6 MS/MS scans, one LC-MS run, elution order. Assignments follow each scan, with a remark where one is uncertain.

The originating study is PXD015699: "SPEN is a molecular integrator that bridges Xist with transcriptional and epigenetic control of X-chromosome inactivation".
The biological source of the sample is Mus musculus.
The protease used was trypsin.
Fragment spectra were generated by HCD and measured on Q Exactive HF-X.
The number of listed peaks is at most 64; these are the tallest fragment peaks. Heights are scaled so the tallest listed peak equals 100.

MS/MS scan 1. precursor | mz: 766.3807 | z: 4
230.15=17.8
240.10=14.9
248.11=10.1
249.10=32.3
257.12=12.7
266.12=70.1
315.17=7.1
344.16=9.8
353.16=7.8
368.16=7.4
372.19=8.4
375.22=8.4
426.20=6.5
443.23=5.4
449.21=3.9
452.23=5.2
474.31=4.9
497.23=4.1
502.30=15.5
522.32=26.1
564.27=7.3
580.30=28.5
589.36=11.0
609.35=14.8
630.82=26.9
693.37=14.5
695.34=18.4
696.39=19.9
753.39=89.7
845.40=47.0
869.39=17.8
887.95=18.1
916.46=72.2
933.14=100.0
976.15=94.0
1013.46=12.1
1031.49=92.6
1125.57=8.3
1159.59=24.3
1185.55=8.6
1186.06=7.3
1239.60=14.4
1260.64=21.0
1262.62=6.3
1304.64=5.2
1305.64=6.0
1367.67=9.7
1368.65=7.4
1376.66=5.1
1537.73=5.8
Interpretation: HQSVQLPREGQEDQGLTKDYGSSPLHR (confident, 99%)
PTMs: none; Matched intensity: 70%; Bond coverage: 15 of 26
Ions assigned: 522.32 (y4), 609.35 (y5), 696.39 (y6), 753.39 (y7), 916.46 (y8), 1031.49 (y9), 1159.59 (y10), 933.14 (y25^3+), 266.12 (b2), 353.16 (b3), 452.23 (b4), 580.30 (b5), 693.37 (b6), 1260.64 (b11), 630.82 (b11^2+), 695.34 (b12^2+), 845.40 (b15^2+), 248.11 (b2-H2O), 249.10 (b2-NH3), 1367.67 (b25-NH3^2+), 230.15 (int(TK)), 315.17 (int(QSV)), 443.23 (int(QSVQ))

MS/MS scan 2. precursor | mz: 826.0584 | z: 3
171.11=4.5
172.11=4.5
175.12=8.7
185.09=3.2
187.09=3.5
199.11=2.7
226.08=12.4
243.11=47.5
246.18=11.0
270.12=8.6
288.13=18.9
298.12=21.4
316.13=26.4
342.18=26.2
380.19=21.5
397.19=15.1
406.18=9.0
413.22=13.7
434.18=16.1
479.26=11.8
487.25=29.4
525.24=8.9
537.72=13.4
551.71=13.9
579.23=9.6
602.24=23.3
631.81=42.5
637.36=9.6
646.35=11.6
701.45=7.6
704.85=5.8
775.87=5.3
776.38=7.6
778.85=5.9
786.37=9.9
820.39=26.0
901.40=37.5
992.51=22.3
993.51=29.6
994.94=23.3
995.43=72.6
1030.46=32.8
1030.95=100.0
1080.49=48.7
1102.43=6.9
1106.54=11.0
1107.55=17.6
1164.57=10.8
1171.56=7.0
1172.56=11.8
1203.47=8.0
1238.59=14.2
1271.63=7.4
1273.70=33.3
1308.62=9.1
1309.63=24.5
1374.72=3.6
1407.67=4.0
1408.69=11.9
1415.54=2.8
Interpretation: (-17.03)-QNAHVDDDSHTPSSSDVGVSVIVK (probable, 90%)
PTMs: cyclisation to pyroglutamate on the N-terminus; Matched intensity: 19%; Bond coverage: 6 of 23
Ions assigned: 246.18 (y2), 701.45 (y7), 1273.70 (y13), 637.36 (y13^2+), 226.08 (b2), 434.18 (b4), 1102.43 (b10), 551.71 (b10^2+), 1203.47 (b11), 602.24 (b11^2+), 316.13 (b6-NH3^2+), 406.18 (a4), 820.39 (precursor-NH3^3+)

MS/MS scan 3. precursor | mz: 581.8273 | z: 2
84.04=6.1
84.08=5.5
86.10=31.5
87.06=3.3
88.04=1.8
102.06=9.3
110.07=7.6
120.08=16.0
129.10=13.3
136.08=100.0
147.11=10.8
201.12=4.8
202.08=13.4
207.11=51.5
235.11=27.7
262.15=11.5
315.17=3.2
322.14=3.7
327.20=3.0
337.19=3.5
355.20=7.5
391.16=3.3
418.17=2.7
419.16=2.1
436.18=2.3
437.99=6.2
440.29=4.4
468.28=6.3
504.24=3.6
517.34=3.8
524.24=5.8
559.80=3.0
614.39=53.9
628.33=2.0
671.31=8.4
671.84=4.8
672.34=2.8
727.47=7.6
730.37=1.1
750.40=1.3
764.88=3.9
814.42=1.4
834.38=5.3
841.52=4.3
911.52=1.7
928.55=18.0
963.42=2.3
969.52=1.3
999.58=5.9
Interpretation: YASNLPGSLLK (confident, 99%)
PTMs: none; Matched intensity: 76%; Bond coverage: 7 of 10
Ions assigned: 147.11 (y1), 517.34 (y5), 614.39 (y6), 727.47 (y7), 841.52 (y8), 928.55 (y9), 999.58 (y10), 235.11 (b2), 322.14 (b3), 436.18 (b4), 129.10 (y1-H2O), 911.52 (y9-NH3), 418.17 (b4-H2O), 419.16 (b4-NH3), 207.11 (a2), 201.12 (int(SL)), 202.08 (int(SN)), 315.17 (int(SNL)), 355.20 (int(LPGS)), 468.28 (int(PGSLL)), 84.08 (immonium K-NH3), 86.10 (immonium L/I), 87.06 (immonium N), 136.08 (immonium Y)
Another precursor seems to contribute: EAEYFFDSR (2+), giving 262.15 (y2), 524.24 (y4), 671.31 (y5), 834.38 (y6), 963.42 (y7)

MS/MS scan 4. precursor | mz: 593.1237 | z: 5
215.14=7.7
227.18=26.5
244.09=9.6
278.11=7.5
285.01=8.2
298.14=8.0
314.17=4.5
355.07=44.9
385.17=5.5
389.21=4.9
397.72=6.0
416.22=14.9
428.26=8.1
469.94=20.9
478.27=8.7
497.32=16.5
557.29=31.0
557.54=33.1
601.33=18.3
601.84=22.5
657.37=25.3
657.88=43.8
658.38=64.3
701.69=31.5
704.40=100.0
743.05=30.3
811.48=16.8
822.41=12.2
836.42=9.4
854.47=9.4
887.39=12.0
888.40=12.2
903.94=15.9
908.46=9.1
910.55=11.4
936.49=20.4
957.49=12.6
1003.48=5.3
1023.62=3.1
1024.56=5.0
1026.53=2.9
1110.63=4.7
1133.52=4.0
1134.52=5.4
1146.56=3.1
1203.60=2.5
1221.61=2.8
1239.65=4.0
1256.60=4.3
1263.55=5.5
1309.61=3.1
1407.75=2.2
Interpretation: LSSDPAVEKVETVAQPAESLVDKAPKPR (possible, 60%)
Ions assigned: 497.32 (y4), 811.48 (y7), 910.55 (y8), 704.40 (y13^2+), 469.94 (y13^3+), 1026.53 (b10), 385.17 (b4-H2O), 298.14 (int(PAE))

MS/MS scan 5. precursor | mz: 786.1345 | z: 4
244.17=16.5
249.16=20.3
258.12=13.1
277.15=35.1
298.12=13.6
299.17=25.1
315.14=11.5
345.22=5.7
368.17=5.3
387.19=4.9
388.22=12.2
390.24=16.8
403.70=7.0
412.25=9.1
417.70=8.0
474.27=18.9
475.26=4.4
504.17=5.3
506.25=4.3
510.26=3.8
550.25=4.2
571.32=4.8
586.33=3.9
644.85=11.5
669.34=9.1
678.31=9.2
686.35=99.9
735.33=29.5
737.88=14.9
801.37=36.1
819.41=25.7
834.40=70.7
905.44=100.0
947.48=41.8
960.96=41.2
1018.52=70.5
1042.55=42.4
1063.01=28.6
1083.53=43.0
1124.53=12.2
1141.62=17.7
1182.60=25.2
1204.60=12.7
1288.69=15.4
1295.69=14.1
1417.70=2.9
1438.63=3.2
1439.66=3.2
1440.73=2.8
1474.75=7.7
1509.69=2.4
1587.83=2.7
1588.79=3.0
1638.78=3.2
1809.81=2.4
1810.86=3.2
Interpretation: KEEYQGVIAWQGDYGEFVIKDPDEVAR (confident, 99%)
PTMs: none; Matched intensity: 68%; Bond coverage: 18 of 26
Ions assigned: 345.22 (y3), 474.27 (y4), 686.35 (y6), 801.37 (y7), 1042.55 (y9), 1141.62 (y10), 571.32 (y10^2+), 1288.69 (y11), 644.85 (y11^2+), 1474.75 (y13), 737.88 (y13^2+), 819.41 (y14^2+), 905.44 (y16^2+), 387.19 (b3), 550.25 (b4), 678.31 (b5), 735.33 (b6), 368.17 (b6^2+), 834.40 (b7), 417.70 (b7^2+), 947.48 (b8), 1018.52 (b9), 1204.60 (b10), 960.96 (y17-NH3^2+), 258.12 (int(AW)), 315.14 (int(WQ))

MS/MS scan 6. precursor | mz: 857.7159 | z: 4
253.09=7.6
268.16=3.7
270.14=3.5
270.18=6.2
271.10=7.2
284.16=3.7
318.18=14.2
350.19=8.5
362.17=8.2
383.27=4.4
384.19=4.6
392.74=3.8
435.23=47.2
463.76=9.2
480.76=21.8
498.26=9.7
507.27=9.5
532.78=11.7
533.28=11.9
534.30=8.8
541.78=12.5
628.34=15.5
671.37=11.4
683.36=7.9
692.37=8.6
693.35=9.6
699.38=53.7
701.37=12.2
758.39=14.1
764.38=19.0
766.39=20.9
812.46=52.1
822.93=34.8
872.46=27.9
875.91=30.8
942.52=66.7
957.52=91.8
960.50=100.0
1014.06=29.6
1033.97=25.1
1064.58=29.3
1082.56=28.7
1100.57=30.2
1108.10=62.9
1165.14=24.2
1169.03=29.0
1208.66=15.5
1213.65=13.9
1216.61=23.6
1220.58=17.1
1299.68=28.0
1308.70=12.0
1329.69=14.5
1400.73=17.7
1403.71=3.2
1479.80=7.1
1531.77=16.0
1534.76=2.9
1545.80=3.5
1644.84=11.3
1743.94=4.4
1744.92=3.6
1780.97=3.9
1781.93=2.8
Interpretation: LRETQAINSSLSTLGLVIMALSNKESHVPYR (confident, 99%)
PTMs: none; Matched intensity: 61%; Bond coverage: 19 of 30
Ions assigned: 435.23 (y3), 534.30 (y4), 758.39 (y6), 1216.61 (y10), 1329.69 (y11), 1400.73 (y12), 1531.77 (y13), 766.39 (y13^2+), 1644.84 (y14), 822.93 (y14^2+), 1743.94 (y15), 872.46 (y15^2+), 957.52 (y17^2+), 1014.06 (y18^2+), 1064.58 (y19^2+), 1108.10 (y20^2+), 1308.70 (y24^2+), 628.34 (b5), 699.38 (b6), 350.19 (b6^2+), 812.46 (b7), 463.76 (b8^2+), 507.27 (b9^2+), 1100.57 (b10), 1213.65 (b11), 701.37 (b13^2+), 1299.68 (y24-H2O^2+), 498.26 (b9-H2O^2+), 1082.56 (b10-H2O), 541.78 (b10-H2O^2+), 692.37 (b13-H2O^2+), 270.18 (int(GLV)), 383.27 (int(LGLV))